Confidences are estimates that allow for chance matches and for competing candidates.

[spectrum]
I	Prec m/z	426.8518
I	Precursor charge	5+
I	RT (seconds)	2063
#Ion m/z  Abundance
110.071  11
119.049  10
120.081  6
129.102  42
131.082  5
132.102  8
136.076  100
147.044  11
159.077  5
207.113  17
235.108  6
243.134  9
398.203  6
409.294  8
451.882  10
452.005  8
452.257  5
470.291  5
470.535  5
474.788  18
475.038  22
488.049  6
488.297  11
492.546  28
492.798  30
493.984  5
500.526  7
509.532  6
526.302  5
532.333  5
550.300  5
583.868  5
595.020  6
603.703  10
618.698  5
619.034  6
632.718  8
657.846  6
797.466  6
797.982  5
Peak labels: 136.076 -> immonium Y; 207.113 -> a2; 110.071 -> immonium H; 603.703 -> y16 3+; 243.134 -> y2-H2O; 132.102 -> y1; 632.718 -> y17 3+; 235.108 -> b2; 797.466 -> y7; 398.203 -> y3; 526.302 -> y4; 583.868 -> y10 2+
Shortlist:
- YASSKDAIKKKLTGIKHEL: probable
PTMs: none
Precursor mass error: +0.8 ppm
Explained intensity: 40%
Bonds covered: 7 of 18
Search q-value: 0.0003
Protein's organism: Homo sapiens

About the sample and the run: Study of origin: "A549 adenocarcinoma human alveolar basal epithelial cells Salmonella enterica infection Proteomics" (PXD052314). Species in the dataset: Escherichia coli and Homo sapiens. A549 cells infected with Salmonella enterica; MAPP proteasome-peptide isolation, proteasome pull-down and whole-cell extract; trypsin digestion for shotgun; label-free LC-MS/MS on Orbitrap Exploris 480. Sample details: strain: A549; material: cells. The peptides under study were measured in the absence of a protease digestion step. Mass spectrometer Orbitrap Exploris 480, fragmentation HCD.